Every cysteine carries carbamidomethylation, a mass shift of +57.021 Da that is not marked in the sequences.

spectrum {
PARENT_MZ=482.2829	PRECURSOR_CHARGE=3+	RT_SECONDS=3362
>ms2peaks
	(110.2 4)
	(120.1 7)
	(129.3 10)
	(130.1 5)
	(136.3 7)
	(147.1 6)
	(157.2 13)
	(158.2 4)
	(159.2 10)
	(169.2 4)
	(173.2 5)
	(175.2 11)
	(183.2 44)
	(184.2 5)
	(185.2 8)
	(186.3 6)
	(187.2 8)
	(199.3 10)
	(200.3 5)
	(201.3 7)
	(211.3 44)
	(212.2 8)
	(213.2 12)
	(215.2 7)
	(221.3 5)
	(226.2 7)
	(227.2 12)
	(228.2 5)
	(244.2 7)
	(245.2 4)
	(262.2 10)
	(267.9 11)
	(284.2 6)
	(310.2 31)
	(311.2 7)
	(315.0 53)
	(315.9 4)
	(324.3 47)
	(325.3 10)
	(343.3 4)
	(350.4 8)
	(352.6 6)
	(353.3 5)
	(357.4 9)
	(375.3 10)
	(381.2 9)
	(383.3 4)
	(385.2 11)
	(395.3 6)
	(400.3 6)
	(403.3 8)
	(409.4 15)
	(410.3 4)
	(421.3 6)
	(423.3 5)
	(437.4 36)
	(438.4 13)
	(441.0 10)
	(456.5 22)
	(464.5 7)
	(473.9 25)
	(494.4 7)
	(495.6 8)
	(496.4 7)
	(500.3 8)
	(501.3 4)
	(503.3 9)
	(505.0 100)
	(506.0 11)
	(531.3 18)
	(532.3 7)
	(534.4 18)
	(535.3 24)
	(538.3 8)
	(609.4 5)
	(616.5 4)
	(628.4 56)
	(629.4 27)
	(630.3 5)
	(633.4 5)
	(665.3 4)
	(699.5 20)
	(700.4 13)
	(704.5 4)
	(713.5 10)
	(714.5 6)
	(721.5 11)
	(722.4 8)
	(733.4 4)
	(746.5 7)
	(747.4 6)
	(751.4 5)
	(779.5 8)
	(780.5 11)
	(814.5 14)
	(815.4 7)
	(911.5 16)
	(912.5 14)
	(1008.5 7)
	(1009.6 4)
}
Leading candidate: PLILPPDAPMRPK 0.99
Modified residues: none | Calculated monoisotopic mass: 1443.8272 Da | Precursor mass error: -0.2 ppm | Intensity explained: 52% | Cleavages seen: 11 of 12 | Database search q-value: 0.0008 | Order not shown by the fragments: P1-L2
Ion assignments:
y1: 147.1
a2: 183.2
b2: 211.3
y2-H2O: 226.2
y2-NH3: 227.2
y2: 244.2
y5++: 315.0
b3: 324.3
y6++: 350.4
y3-NH3: 383.3
y3: 400.3
b8++ or a4: 409.4
b4: 437.4
b4 isotope: 438.4
y8++: 456.5
y9++: 505.0
y4: 531.3
y4 isotope: 532.3
b5: 534.4
y5: 628.4
y5 isotope: 629.4
y6: 699.5
b7: 746.5
y7: 814.5
y7 isotope: 815.4
y8: 911.5
y9: 1008.5
y9 isotope: 1009.6

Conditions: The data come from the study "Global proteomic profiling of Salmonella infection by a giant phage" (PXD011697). The specimen is from Salmonella phage SPN3US. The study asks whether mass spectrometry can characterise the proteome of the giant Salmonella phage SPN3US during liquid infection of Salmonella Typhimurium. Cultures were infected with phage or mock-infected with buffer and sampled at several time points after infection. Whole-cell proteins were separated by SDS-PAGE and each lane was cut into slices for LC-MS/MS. Conditions of this sample: material: cells; medium: M9CA medium with glucose. The digesting enzyme was trypsin. Note that the instrument was Orbitrap Fusion Lumos. Expect fragment mass errors of up to 0.5 m/z.